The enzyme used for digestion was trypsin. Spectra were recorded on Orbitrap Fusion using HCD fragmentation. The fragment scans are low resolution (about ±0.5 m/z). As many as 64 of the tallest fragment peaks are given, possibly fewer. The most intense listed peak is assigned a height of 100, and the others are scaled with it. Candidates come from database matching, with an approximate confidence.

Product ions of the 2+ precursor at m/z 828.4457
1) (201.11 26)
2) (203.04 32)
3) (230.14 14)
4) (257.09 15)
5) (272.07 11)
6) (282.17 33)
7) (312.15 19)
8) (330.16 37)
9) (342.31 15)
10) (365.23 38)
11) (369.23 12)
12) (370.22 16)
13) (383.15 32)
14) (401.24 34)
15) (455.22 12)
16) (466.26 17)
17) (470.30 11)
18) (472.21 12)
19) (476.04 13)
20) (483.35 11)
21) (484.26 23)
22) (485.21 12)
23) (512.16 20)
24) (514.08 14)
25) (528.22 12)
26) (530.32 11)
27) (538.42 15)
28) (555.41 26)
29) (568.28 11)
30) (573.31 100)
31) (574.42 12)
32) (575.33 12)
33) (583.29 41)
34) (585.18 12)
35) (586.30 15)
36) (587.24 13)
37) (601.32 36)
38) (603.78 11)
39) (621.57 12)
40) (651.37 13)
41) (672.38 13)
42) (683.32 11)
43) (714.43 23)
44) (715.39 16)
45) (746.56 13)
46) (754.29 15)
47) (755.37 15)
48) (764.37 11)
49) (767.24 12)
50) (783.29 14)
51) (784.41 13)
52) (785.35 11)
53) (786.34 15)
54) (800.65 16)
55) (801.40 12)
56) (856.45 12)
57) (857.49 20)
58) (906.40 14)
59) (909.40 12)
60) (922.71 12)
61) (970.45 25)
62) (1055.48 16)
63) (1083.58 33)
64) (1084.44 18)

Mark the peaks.
201.11	b2
312.15	b3-H2O
330.16	b3
383.15	b4-H2O
401.24	b4
512.16	b5-H2O
530.32	b5
573.31	y6
574.42	y6+i
583.29	b6-H2O
601.32	b6
714.43	b7
856.45	b9
970.45	b10
1055.48	y11 or a11
1083.58	b11
1084.44	b11+i

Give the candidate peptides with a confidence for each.
SLEAEAIAANIPALTTA (almost certain, 99%)

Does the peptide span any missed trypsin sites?
The peptide contains none.

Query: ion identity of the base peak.
m/z 573.31 is assigned as y6, that is, the last 6 residues (PALTTA), charge 1+.

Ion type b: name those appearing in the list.
b2, b3, b4, b5, b6, b7, b9, b10 and b11.

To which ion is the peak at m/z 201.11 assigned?
m/z 201.11 represents b2, namely the first 2 residues (SL), charge 1+.